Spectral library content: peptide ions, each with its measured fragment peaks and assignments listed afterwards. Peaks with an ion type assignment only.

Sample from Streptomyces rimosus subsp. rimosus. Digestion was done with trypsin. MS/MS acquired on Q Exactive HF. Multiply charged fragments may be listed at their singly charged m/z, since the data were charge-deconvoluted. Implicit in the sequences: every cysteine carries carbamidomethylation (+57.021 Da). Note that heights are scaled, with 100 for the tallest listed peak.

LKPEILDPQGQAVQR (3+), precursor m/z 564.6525
175.120: 73 <y1>
340.188: 36 <PEI internal>
473.285: 35 <y4>
568.301: 51 <PEILD internal>
601.338: 35 <y5>
658.365: 100 <y6>
759.418: 48 <b14²⁺>
769.398: 23 <y7-NH3>
786.427: 22 <y7>
809.474: 40 <b7>
866.452: 19 <y8-NH3>
883.479: 66 <y8>
1111.599: 16 <y10>
Chance of being right: 0.99

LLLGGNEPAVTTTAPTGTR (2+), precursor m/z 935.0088
171.112: 3 <LG internal>
173.128: 3 <VT-CO internal>
175.120: 9 <y1>
199.181: 12 <a2>
201.124: 3 <VT internal>
227.176: 17 <b2>
244.093: 3 <NE internal>
301.114: 3 <GNE internal>
341.219: 3 <LLGG internal>
358.136: 4 <GGNE internal>
531.290: 18 <y5>
602.331: 6 <y6>
697.393: 6 <b7>
703.372: 7 <y7>
804.421: 9 <y8>
905.471: 33 <y9>
1004.539: 10 <y10>
1075.575: 7 <y11>
1172.629: 100 <y12>
1301.674: 10 <y13>
1415.720: 6 <y14>
1472.732: 6 <y15>
1529.761: 18 <y16>
1642.846: 5 <y17>
Chance of being right: 0.99

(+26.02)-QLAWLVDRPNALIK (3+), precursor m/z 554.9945
127.087: 76 <a1>
129.103: 65 <y1-H2O>
130.087: 63 <y1-NH3>
147.113: 100 <y1>
155.081: 26 <b1>
159.092: 92 <imm(W)>
187.144: 25 <y3²⁺>
240.171: 65 <a2>
260.198: 34 <y2>
268.166: 52 <b2>
339.203: 22 <b3>
1025.618: 35 <y9>
1138.697: 60 <y10>
1324.780: 24 <y11>
1395.815: 38 <y12>
Chance of being right: 0.90